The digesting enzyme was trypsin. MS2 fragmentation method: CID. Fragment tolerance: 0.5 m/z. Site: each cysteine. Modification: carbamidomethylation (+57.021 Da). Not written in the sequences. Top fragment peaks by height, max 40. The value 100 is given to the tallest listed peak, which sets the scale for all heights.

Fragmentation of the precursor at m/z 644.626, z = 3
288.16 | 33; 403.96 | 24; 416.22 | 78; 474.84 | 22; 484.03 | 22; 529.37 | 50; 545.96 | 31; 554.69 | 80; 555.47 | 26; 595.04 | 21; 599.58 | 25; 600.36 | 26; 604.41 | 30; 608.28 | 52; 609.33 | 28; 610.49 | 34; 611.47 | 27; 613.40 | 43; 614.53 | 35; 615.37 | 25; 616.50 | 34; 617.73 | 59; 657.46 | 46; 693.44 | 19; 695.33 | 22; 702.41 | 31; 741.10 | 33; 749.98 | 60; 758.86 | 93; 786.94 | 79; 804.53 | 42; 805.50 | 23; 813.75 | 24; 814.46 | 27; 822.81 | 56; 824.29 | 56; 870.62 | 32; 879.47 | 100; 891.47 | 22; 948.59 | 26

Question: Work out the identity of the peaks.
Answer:
288.16  y(2)
416.22  y(3)
474.84  y(8)^2
529.37  y(4)
554.69  y(9)^2
608.28  b(6)
657.46  y(5)
693.44  b(13)-H2O^2
695.33  b(7)
702.41  b(13)^2
758.86  b(14)^2
804.53  y(6)
805.50  y(6) M+1
813.75  b(15)-H2O^2
822.81  b(15)^2
824.29  b(8)
879.47  b(16)^2
891.47  y(7)
948.59  y(8)

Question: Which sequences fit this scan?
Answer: HEGLGNSECGSM(ox)QLQLR
Probability: 0.99

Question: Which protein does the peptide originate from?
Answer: SLIT and NTRK-like protein 4 (Slitrk4, Q810B8, Mus musculus), residues 653 to 669.

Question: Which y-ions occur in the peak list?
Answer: y2, y3, y4, y5, y6, y7, y8 and y9.